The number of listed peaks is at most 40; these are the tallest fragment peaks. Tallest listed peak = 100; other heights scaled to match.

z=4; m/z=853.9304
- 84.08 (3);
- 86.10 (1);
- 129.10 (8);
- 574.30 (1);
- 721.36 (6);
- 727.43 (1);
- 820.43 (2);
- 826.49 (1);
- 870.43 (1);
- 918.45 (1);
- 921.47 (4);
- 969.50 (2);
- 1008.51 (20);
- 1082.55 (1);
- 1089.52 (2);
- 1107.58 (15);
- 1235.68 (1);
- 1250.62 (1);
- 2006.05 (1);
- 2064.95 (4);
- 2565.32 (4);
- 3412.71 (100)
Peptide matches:
- KVLESAVANAEHNEGADVDDLKVSTVFVNEGR (prob. 90%)
Molecular formula: C145H234N42O53; Theoretical neutral mass: 3411.6906 Da; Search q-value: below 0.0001; Species: Pseudomonas fluorescens; Neutral mass: 3411.692 Da
Assigned peaks: 84.08 [imm(K-NH3)] | 86.10 [imm(L/I)] | 574.30 [y5] | 721.36 [y6] | 727.43 [b7] | 820.43 [y7] | 921.47 [y8] | 1008.51 [y9] | 1082.55 [y20²⁺] | 1089.52 [b21²⁺] | 1107.58 [y10] | 1235.68 [y11] | 2064.95 [b20] | 3412.71 [parent]

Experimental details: In terms of species, the sample is from Pseudomonas fluorescens. Pseudomonas fluorescens isolates from an apple packhouse that inhibit Listeria on solid media were profiled by whole-cell lysate proteomics to compare secretion system proteins, especially the type VI secretion system, among strains. Four strains were analysed. Digested with trypsin. The experiment used TripleTOF 6600 as its mass spectrometer.